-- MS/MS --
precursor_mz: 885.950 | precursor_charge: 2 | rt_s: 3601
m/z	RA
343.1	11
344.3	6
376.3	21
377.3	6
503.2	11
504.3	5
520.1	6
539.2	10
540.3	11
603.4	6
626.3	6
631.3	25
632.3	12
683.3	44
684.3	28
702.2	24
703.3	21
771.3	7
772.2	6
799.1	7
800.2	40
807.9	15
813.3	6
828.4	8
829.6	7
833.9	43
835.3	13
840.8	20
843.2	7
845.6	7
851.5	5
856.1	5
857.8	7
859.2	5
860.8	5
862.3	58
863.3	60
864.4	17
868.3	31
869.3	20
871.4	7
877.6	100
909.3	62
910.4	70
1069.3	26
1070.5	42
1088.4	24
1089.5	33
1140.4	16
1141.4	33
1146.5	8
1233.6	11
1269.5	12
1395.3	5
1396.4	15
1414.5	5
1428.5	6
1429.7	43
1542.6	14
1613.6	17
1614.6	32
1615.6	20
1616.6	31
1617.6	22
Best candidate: (tmt)-LC(cam)QAC(cam)PEGSYK(tmt)
Estimated confidence: confident
Modified residues: a TMT 6/10/11-plex tag on the N-terminus, carbamidomethylation on C2, carbamidomethylation on C5 and a TMT 6/10/11-plex tag on K11
Theoretical neutral mass: 1769.8846 Da
Neutral mass: 1769.885 Da
Labelled peaks: 909.3 y6, 862.3 b5, 683.3 y4, 1070.5 b7-H2O, 1069.3 y7, 631.3 b3, 702.2 b4, 1088.4 b7, 376.3 y1, 1140.4 y8, 632.3 b3 M+1, 503.2 b2, 343.1 b1, 539.2 y2, 377.3 y1 M+1, 626.3 y3, 1428.5 y10

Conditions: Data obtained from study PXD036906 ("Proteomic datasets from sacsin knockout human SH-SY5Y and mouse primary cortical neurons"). The biological material was derived from Mus musculus. The digest was prepared with trypsin. Which fragmentation method? CID. Low-resolution MS/MS; allow 0.5 m/z on fragment masses.